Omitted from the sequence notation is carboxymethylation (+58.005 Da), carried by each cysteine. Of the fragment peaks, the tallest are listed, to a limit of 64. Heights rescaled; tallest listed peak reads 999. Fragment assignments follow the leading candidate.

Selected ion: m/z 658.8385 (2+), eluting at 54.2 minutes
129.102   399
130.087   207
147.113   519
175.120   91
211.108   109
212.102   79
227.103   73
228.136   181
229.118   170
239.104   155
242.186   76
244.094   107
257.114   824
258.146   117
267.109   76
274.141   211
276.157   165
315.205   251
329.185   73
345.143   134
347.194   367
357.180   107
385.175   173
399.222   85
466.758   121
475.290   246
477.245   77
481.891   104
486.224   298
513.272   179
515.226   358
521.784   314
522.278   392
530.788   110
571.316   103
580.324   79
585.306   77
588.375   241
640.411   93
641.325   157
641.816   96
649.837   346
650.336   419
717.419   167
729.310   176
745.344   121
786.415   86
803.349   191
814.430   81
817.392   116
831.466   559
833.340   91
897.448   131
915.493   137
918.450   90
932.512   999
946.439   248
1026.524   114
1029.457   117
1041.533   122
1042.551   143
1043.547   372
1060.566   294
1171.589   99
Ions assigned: 147.113 (y1), 276.157 (y2), 347.194 (y3), 475.290 (y4), 588.375 (y5), 717.419 (y6), 831.466 (y7), 932.512 (y8), 466.758 (y8++), 1060.566 (y9), 530.788 (y9++), 580.324 (y10++), 257.114 (b2), 385.175 (b3), 486.224 (b4), 729.310 (b6), 1041.533 (b9), 129.102 (y1-H2O), 130.087 (y1-NH3), 258.146 (y2-H2O), 329.185 (y3-H2O), 814.430 (y7-NH3), 915.493 (y8-NH3), 1042.551 (y9-H2O), 1043.547 (y9-NH3), 521.784 (y9-H2O++), 522.278 (y9-NH3++), 571.316 (y10-H2O++), 239.104 (b2-H2O), 229.118 (a2), 357.180 (a3), 649.837 (p-H2O++), 650.336 (p-NH3++), 228.136 (int(VQ)), 242.186 (int(LK)), 244.094 (int(NE)), 345.143 (int(TNE))
Best hit: (fo)-EVQTNELKAEK
Estimated confidence: probable, 90%
Mods: formylation on the N-terminus
Molecular formula: C55H93N15O22
Calculated mass: 1315.6620 Da
Mass error: +0.4 ppm
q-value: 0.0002
Source protein: Band 4.1-like protein 2 (EPB41L2, O43491)
Residues: 196-206
Organism: Homo sapiens
Neutral mass: 1315.662 Da
Residues the ladder does not order: none

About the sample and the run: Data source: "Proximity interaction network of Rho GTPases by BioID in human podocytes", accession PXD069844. Species sampled: Homo sapiens. Protease for the digest: trypsin. Instrument of acquisition: Orbitrap Fusion.